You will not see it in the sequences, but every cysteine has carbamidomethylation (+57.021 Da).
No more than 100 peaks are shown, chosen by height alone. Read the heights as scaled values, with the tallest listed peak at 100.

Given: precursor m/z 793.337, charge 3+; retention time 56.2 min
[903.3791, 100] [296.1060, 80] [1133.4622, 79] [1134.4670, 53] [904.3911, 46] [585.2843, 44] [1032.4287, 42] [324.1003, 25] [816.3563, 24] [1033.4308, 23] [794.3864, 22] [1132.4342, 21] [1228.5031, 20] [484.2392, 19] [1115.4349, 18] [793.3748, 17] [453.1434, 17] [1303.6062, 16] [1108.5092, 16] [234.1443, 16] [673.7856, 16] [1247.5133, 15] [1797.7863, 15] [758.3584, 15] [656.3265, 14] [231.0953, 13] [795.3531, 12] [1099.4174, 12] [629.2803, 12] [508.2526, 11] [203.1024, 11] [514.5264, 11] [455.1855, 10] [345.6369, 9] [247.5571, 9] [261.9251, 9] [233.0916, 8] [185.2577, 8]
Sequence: CYEAGHLEN(deam)GITESCATSYSK
Match probability: 0.99
PTMs: deamidation on N9; Elemental formula: C98H148N26O39S2; Share of listed intensity explained: 69%; Backbone bonds with an ion: 12 of 20; Species: Homo sapiens
Annotation: 203.1024 int. TE-CO, 231.0953 int. TE, 234.1443 y(2), 296.1060 a(2), 324.1003 b(2), 453.1434 b(3), 484.2392 y(4), 585.2843 y(5), 656.3265 y(6), 673.7856 b(12) 2+, 816.3563 y(7), 903.3791 y(8), 1032.4287 y(9), 1033.4308 y(9) 13C, 1132.4342 b(10), 1133.4622 y(10), 1134.4670 y(10) 13C, 1228.5031 b(11)-NH3, 1797.7863 y(16)

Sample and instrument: The sample was prepared from Homo sapiens. Enzymatic digestion was performed using trypsin. Ions fragmented via HCD.